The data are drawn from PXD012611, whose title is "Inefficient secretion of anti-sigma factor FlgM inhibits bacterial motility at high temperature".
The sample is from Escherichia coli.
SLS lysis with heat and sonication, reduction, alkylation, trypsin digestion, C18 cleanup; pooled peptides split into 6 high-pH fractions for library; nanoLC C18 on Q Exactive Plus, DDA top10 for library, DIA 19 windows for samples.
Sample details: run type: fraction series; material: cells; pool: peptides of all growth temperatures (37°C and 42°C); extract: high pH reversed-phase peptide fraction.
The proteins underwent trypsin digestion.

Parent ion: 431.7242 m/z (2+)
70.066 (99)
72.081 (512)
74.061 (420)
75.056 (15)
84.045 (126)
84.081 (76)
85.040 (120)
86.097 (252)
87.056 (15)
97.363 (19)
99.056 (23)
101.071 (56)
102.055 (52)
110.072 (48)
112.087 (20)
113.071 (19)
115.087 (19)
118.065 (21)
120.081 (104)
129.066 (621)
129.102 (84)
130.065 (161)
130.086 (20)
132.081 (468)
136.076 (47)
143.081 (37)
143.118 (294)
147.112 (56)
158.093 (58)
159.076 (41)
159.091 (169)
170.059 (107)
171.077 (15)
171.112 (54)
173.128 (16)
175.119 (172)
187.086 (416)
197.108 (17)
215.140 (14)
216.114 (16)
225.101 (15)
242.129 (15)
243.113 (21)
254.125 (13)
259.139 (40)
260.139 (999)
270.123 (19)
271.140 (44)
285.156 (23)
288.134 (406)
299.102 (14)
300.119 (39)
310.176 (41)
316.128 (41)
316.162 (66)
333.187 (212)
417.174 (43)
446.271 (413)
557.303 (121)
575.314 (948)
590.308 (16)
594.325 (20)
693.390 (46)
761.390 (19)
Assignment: TWELGTR
How sure: 99%
Other possibilities: none found
Theoretical neutral mass: 861.4345 Da
Share of listed intensity explained: 58%
Bonds covered: 5 of 6
Neutral mass: 861.434 Da
Order not shown by the fragments: G5-T6
Ions assigned:
70.066 (99) = ?
72.081 (512) = ?
74.061 (420) = a1
75.056 (15) = ?
84.045 (126) = imm E-18
84.081 (76) = ?
85.040 (120) = ?
86.097 (252) = imm L/I
87.056 (15) = ?
97.363 (19) = ?
99.056 (23) = ?
101.071 (56) = ?
102.055 (52) = imm E
110.072 (48) = ?
112.087 (20) = imm R-17
113.071 (19) = ?
115.087 (19) = ?
118.065 (21) = ?
120.081 (104) = ?
129.066 (621) = ?
129.102 (84) = ?
130.065 (161) = ?
130.086 (20) = ?
132.081 (468) = ?
136.076 (47) = ?
143.081 (37) = ?
143.118 (294) = internal-LG-28
147.112 (56) = ?
158.093 (58) = y1-17
159.076 (41) = internal-GT
159.091 (169) = imm W
170.059 (107) = ?
171.077 (15) = ?
171.112 (54) = internal-LG
173.128 (16) = ?
175.119 (172) = y1
187.086 (416) = ?
197.108 (17) = ?
215.140 (14) = ?
216.114 (16) = ?
225.101 (15) = ?
242.129 (15) = ?
243.113 (21) = ?
254.125 (13) = ?
259.139 (40) = y2-17
260.139 (999) = a2
270.123 (19) = b2-18
271.140 (44) = ?
285.156 (23) = ?
288.134 (406) = b2
299.102 (14) = ?
300.119 (39) = ?
310.176 (41) = ?
316.128 (41) = internal-WE
316.162 (66) = y3-17
333.187 (212) = y3
417.174 (43) = b3
446.271 (413) = y4
557.303 (121) = y5-18
575.314 (948) = y5
590.308 (16) = ?
594.325 (20) = ?
693.390 (46) = ?
761.390 (19) = y6